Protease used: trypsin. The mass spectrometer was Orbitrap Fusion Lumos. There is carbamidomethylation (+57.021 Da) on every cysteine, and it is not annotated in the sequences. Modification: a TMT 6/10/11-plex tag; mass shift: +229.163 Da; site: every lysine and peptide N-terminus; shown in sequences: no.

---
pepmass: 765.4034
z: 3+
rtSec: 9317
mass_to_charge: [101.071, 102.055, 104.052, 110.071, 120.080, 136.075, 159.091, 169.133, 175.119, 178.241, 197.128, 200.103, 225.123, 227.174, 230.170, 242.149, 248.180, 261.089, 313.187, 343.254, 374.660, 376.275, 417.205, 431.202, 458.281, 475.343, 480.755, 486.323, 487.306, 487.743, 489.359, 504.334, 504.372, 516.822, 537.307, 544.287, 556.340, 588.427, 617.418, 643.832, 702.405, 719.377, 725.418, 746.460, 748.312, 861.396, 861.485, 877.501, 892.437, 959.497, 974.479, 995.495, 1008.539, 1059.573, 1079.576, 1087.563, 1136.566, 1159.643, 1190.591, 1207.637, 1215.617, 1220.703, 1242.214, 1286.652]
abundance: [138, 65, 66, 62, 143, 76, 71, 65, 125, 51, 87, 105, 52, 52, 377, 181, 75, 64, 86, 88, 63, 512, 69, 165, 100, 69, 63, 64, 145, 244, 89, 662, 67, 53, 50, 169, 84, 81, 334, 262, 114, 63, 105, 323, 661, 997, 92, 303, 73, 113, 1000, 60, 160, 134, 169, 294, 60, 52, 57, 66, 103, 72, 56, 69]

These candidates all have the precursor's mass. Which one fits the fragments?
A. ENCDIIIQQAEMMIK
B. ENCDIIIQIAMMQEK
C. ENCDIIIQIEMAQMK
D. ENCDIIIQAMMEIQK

D

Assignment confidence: 0.99
Marked peaks: Imm-Q at 101.071 | Imm-E at 102.055 | Imm-M at 104.052 | internal-QA at 200.103 | internal-II at 227.174 | whole tag at 230.170 | internal-IQ at 242.149 | internal-ME at 261.089 | internal-IQA at 313.187 | y(1) at 376.275 | y(2)-H2O at 486.323 | y(2)-NH3 at 487.306 | y(2) at 504.334 | y(3) at 617.418 | y(4) at 746.460 | b(4) at 748.312 | b(5) at 861.396 | y(5) at 877.501 | y(14)-H2O(2+) at 959.497 | b(6) at 974.479 | y(6) at 1008.539 | a(7) at 1059.573 | y(7) at 1079.576 | b(7) at 1087.563 | y(8) at 1207.637 | b(8) at 1215.617 | b(9) at 1286.652